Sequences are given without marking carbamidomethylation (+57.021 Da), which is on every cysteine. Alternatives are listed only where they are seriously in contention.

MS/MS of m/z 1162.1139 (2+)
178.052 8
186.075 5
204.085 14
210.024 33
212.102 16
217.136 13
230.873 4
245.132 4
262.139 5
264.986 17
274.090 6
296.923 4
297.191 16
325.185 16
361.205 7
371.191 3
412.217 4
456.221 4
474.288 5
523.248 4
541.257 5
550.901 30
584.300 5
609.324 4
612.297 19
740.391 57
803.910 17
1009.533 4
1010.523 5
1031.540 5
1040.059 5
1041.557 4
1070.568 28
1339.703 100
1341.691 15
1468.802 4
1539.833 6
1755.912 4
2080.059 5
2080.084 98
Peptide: MIPGGLSEAKPATPEIQEIVDK (confidence 90%)
PTMs: none; Formula: C102H171N25O34S; Theoretical neutral mass: 2322.2141 Da; Precursor mass error: -0.4 ppm; Intensity explained: 49%; Backbone bonds with an ion: 8 of 21; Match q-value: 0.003; Protein's organism: Homo sapiens; Measured neutral mass: 2322.213 Da
Ion assignments:
- 262.139: y2
- 361.205: y3
- 474.288: y4
- 1070.568: y9
- 1339.703: y12
- 1040.059: y20++
- 245.132: b2
- 456.221: b5
- 740.391: b15++
- 1031.540: b20++
- 217.136: a2
- 212.102: internal PGG
- 297.191: internal AKP
- 325.185: internal IPGG
- 371.191: internal EIQ
- 412.217: internal PGGLS
- 541.257: internal PGGLSE
- 609.324: internal PATPEI

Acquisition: The sample under study is from Homo sapiens. Sample details: material: eccrine sweat; clinical group: healthy. The proteins had been digested by trypsin. Spectrometer: Q Exactive Plus. Where isotope peaks gave a fragment's charge, it was converted to its singly charged m/z.